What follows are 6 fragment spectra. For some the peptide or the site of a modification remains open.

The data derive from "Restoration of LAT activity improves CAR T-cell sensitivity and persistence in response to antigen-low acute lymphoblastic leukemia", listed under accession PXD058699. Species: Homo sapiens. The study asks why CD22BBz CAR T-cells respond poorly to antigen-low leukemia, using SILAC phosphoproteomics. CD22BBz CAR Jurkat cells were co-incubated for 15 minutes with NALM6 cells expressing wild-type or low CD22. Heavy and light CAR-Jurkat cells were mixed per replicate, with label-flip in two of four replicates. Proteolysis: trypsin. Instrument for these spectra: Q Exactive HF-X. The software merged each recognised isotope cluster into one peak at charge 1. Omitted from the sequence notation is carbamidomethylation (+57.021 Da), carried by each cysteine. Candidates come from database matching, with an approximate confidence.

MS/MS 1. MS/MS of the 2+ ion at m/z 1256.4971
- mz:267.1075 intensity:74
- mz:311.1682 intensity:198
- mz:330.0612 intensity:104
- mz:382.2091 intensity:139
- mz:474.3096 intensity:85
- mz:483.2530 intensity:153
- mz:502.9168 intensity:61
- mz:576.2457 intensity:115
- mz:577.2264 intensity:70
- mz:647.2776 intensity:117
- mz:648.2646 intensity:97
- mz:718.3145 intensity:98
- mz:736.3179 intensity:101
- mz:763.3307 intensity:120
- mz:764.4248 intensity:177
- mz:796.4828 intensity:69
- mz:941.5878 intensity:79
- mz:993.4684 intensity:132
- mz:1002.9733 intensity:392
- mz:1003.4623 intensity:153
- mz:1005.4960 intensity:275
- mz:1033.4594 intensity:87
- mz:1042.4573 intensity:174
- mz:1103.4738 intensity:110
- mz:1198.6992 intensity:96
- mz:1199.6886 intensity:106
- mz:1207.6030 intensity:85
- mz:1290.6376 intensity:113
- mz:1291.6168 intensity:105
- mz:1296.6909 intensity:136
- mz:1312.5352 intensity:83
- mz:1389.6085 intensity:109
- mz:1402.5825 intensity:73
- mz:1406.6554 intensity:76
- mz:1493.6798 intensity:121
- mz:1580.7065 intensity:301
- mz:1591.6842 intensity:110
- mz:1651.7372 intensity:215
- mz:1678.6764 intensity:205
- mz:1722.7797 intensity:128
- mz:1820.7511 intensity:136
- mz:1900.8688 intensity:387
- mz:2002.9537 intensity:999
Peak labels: y2 = 311.1682; y3 = 382.2091; y4 = 483.2530; y6 = 763.3307; b8 = 736.3179; y7-98 = 764.4248; y10-98 = 1103.4738; y13-98 = 1389.6085; y15-98 = 1591.6842; y16-98 = 1678.6764; y18-98 = 1820.7511; b6-18 = 576.2457; b6-17 = 577.2264; b7-18 = 647.2776; b7-17 = 648.2646; b8-18 = 718.3145
Call: GGSYTQAASSDSAQGS(ph)DVS(ph)LTACK(+4)
Posterior probability: 85%
Other candidates: none found

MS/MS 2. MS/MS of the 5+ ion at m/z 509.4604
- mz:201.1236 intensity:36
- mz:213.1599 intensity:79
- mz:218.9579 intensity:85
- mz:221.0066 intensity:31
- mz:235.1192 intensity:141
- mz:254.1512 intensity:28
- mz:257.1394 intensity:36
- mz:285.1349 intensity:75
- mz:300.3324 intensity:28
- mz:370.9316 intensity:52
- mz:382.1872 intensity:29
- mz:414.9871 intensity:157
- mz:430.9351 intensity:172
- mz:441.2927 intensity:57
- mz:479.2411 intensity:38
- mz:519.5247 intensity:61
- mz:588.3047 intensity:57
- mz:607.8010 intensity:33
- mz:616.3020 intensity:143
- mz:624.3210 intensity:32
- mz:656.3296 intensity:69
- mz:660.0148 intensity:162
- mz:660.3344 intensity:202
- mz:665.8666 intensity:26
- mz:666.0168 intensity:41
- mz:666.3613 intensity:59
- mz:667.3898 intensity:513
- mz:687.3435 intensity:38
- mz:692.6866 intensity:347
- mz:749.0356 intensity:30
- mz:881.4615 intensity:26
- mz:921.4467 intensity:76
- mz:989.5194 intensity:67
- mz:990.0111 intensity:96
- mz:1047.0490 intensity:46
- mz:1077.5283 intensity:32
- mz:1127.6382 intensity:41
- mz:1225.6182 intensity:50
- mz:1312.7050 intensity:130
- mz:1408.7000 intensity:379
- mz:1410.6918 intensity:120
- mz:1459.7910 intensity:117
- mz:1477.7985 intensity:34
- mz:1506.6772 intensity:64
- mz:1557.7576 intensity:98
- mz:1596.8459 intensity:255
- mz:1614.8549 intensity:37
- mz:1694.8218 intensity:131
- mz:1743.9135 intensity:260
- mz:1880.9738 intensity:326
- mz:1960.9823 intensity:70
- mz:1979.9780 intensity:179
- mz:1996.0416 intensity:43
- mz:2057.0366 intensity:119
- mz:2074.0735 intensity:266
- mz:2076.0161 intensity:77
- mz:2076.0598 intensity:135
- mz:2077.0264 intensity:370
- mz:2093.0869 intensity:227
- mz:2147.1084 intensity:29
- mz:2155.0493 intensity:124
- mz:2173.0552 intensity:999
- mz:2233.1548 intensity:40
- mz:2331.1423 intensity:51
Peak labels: y3 = 441.2927; y5 = 667.3898; y9 = 1225.6182; y11 = 1410.6918; y12 = 1557.7576; y13 = 1694.8218; y14(2+) = 921.4467; y16 = 2076.0161; y17 = 2173.0552; y19 = 2331.1423; b2 = 213.1599; y9-98 = 1127.6382; y11-98 = 1312.7050; y12-98 = 1459.7910; y13-98 = 1596.8459; y14-98 = 1743.9135; y15-98 = 1880.9738; y16-98(2+) = 989.5194; y17-18 = 2155.0493; y19-98 = 2233.1548; internal-LS = 201.1236; internal-PH = 235.1192; internal-HF-28 = 257.1394; internal-HF = 285.1349; internal-PHF = 382.1872; internal-PPHF = 479.2411; internal-PPHFH = 616.3020
Call: VLSAPPHFHFGQTNR(+6)T(ph)PEFLR(+6)
Posterior probability: 65%
Other candidates: VLSAPPHFHFGQT(ph)NR(+6)TPEFLR(+6) (prob. 20%); VLS(ph)APPHFHFGQTNR(+6)TPEFLR(+6) (prob. 10%)
Same sequence; the site is what is uncertain.

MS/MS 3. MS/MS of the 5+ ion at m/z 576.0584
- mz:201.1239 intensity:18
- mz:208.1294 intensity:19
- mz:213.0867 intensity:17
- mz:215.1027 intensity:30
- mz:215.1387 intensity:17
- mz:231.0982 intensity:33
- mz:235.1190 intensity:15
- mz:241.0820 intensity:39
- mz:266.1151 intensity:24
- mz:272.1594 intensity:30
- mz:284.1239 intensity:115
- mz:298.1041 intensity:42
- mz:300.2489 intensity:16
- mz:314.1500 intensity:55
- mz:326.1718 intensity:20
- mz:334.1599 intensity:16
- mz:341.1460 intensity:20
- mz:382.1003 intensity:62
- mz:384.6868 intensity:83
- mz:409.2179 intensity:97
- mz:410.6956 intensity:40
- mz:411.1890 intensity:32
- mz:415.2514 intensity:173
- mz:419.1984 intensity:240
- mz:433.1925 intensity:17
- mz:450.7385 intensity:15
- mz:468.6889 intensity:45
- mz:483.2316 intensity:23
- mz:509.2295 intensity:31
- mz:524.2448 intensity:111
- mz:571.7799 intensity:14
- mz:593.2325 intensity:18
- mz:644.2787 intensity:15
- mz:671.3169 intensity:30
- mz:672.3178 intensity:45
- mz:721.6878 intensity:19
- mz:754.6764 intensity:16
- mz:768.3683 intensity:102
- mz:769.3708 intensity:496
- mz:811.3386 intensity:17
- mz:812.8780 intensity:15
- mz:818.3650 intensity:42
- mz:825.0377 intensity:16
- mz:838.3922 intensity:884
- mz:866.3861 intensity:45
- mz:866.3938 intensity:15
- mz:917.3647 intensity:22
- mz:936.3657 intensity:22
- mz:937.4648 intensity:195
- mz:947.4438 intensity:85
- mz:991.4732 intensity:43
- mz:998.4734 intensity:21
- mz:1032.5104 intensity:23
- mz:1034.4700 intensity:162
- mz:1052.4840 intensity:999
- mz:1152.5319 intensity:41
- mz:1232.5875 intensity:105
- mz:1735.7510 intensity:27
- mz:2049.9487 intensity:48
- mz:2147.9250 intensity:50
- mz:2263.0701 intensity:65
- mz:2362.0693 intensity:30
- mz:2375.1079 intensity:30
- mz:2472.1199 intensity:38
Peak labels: y3 = 415.2514; y3(2+) = 208.1294; y4(2+) = 272.1594; y9 = 998.4734; y11 = 1232.5875; y20 = 2362.0693; y18-18 = 2049.9487; y21-18 = 2472.1199; b2-18 = 241.0820; b3-18 = 298.1041; a2 = 231.0982
Call: EEGAQT(ph)LEEDR(+6)AQTPHEDGGPQPHR(+6)
Posterior probability: 55%
Other candidates: EEGAQTLEEDR(+6)AQT(ph)PHEDGGPQPHR(+6) (prob. 35%)
Same sequence; the site is what is uncertain.

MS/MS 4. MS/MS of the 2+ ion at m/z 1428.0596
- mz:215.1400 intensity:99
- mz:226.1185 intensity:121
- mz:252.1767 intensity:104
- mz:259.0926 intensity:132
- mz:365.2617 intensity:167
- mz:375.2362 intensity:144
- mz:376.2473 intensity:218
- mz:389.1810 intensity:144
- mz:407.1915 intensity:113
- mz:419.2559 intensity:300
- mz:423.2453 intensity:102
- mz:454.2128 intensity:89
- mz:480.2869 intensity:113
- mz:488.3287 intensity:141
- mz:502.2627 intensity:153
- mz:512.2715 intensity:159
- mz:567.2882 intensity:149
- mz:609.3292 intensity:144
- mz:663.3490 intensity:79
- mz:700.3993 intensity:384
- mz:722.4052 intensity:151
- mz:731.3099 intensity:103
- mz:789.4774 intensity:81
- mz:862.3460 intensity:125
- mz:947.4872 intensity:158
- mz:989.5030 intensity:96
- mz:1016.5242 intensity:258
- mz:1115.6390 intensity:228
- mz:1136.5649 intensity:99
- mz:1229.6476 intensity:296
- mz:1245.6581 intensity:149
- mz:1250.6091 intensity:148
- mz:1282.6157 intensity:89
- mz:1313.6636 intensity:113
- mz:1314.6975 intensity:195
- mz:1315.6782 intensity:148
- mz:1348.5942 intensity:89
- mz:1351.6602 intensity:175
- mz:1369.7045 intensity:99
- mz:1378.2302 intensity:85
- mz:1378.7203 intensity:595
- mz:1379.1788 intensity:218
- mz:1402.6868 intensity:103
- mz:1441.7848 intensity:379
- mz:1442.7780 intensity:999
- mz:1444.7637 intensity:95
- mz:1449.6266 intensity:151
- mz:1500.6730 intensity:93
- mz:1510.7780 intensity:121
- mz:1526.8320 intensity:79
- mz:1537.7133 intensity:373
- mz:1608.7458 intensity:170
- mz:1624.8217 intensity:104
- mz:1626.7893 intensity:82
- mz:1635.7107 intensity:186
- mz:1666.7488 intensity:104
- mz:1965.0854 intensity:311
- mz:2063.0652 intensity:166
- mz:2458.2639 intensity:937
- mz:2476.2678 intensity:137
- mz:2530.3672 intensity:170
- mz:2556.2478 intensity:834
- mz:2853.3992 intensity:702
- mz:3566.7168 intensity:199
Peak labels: y2 = 252.1767; y3 = 365.2617; y4 = 480.2869; y5 = 609.3292; y6 = 722.4052; b2 = 215.1400; b6 = 731.3099; b7 = 862.3460; y11-98 = 1348.5942; y12-98 = 1449.6266; y14-98 = 1635.7107
Call: TLEEEEMMEGETNFS(ph)S(ph)EIEDLAR(+6)
Posterior probability: 85%
Other candidates: none found

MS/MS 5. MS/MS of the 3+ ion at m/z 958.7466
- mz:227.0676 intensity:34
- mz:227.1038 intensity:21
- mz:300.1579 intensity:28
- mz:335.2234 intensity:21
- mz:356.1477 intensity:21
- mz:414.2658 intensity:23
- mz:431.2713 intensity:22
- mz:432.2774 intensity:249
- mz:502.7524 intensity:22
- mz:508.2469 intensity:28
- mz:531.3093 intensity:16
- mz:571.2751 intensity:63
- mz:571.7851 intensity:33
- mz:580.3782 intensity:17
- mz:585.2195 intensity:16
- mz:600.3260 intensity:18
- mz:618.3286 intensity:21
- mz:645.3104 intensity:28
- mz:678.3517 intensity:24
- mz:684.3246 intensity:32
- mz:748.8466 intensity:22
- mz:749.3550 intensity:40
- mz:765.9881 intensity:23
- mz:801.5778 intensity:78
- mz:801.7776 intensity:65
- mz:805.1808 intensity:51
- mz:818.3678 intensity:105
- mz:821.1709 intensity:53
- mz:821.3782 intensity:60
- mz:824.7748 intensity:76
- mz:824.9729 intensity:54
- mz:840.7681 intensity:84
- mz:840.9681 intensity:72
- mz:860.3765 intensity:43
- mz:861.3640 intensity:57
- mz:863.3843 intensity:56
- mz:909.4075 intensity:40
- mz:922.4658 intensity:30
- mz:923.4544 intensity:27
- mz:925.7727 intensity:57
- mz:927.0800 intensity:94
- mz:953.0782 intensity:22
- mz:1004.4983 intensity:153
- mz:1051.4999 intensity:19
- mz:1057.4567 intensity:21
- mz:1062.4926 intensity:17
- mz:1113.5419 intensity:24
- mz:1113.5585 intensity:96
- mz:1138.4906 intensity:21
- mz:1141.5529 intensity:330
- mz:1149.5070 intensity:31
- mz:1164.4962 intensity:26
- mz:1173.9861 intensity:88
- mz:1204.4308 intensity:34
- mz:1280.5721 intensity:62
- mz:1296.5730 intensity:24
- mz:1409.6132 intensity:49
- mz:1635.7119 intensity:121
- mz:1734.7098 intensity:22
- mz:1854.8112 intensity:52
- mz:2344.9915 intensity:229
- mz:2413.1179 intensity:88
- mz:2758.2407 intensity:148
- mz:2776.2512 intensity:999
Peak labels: y3 = 335.2234; y4 = 432.2774; b4 = 508.2469; b5 = 645.3104; b8 = 1004.4983; b8(2+) = 502.7524; b9 = 1141.5529; b9(2+) = 571.2751; b11(2+) = 684.3246; b12(2+) = 748.8466; b15(2+) = 863.3843; b16 = 1854.8112; b21(2+) = 1138.4906; y4-18 = 414.2658; y10-98 = 922.4658; y11-98 = 1051.4999; y14-98 = 1280.5721; y15-98 = 1409.6132; y17-98 = 1635.7119; y17-98(2+) = 818.3678; b22-98 = 2344.9915; a9 = 1113.5585; precursor-17(3+) = 953.0782; internal-PEE = 356.1477; internal-PEEGGD = 585.2195; b12(2+) iso1 = 749.3550
Call: TEDR(+6)HPVYHPEEGGDEGGSGYS(ph)PPSK(+4)
Posterior probability: 85%
Other candidates: none found

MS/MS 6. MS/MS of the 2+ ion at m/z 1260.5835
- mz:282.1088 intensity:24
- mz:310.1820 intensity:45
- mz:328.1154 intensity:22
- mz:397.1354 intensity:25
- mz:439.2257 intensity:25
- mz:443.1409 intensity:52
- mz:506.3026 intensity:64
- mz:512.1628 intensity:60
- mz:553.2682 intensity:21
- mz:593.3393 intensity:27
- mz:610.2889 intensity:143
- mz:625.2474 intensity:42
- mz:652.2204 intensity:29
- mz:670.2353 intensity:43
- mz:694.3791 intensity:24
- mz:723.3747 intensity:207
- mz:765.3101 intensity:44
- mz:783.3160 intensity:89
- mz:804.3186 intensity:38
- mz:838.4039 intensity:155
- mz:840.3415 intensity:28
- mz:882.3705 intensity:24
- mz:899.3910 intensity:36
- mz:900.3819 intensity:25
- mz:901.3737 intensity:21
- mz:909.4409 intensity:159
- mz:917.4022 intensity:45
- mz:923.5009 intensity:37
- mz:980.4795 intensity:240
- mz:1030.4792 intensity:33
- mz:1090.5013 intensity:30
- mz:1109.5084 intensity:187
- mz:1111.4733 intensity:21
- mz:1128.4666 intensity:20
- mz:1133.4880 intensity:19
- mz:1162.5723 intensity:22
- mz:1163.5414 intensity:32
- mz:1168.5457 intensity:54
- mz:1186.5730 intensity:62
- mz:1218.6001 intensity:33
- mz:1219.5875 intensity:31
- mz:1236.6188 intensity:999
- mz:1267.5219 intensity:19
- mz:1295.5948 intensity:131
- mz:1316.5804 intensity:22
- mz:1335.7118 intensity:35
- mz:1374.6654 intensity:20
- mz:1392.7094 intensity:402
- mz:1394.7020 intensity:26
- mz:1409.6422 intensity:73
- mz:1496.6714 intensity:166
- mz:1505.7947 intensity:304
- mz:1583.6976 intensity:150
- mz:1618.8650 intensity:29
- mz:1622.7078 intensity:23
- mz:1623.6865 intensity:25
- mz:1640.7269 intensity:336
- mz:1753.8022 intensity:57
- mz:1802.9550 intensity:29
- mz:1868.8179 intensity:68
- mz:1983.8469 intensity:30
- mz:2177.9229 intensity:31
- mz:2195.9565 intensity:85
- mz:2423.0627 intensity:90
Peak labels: y2 = 310.1820; y4 = 506.3026; y5 = 593.3393; y6 = 694.3791; y8 = 923.5009; y11 = 1236.6188; y13 = 1392.7094; y14 = 1505.7947; y15 = 1618.8650; y17 = 1802.9550; b10 = 1128.4666; y11-18 = 1218.6001; y11-17 = 1219.5875; y11-17(2+) = 610.2889; b8-98 = 804.3186; b9-98 = 917.4022; b10-98 = 1030.4792; b12-98 = 1186.5730; b12-17 = 1267.5219
Call: S(ph)FNSDSPSIIGVPSETQTSPVER(+6)
Posterior probability: 60%
Other candidates: SFNSDS(ph)PSIIGVPSETQTSPVER(+6) (prob. 25%); SFNS(ph)DSPSIIGVPSETQTSPVER(+6) (prob. 5%)
Same sequence; the site is what is uncertain.